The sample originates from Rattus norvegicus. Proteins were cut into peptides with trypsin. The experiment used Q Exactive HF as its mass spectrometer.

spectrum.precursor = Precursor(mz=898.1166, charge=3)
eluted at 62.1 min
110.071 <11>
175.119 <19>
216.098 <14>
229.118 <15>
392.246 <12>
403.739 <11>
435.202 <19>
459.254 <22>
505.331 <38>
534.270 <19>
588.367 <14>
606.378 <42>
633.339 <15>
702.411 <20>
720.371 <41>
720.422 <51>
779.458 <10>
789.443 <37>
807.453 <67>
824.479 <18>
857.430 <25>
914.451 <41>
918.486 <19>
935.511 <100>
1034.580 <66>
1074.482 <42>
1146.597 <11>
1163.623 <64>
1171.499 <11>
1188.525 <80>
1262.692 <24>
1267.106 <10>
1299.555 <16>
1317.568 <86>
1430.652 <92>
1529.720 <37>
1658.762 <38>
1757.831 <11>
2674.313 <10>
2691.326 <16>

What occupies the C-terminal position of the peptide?
That is arginine (R).

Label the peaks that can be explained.
- y1, 175.119
- y3, 435.202
- y4, 534.270
- y5, 633.339
- y6, 720.371
- y7, 857.430
- y8, 914.451
- y9, 1074.482
- y10, 1188.525
- y11, 1317.568
- y12, 1430.652
- y13, 1529.720
- y14, 1658.762
- y15, 1757.831
- b1, 392.246
- b2, 505.331
- b3, 606.378
- b4, 720.422
- b5, 807.453
- b6, 935.511
- b7, 1034.580
- b8, 1163.623
- b9, 1262.692
- y10-NH3, 1171.499
- y11-H2O, 1299.555
- b3-H2O, 588.367
- b4-H2O, 702.411
- b5-H2O, 789.443
- b6-NH3, 918.486
- b8-NH3, 1146.597
- a5, 779.458
- int(TN), 216.098
- int(VE), 229.118
- imm(H), 110.071

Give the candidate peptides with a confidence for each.
  [+304.2071]-SITNSQVEVLENC[+57.0215]GHSVVMER | almost certain

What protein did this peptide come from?
Monoacylglycerol lipase ABHD6 (Abhd6, Q5XI64), residues 292 to 312.

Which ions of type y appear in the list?
y1, y3, y4, y5, y6, y7, y8, y9, y10, y11, y12, y13, y14 and y15.

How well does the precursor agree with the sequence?
Calculated m/z: 898.1166; error: 0.0 ppm.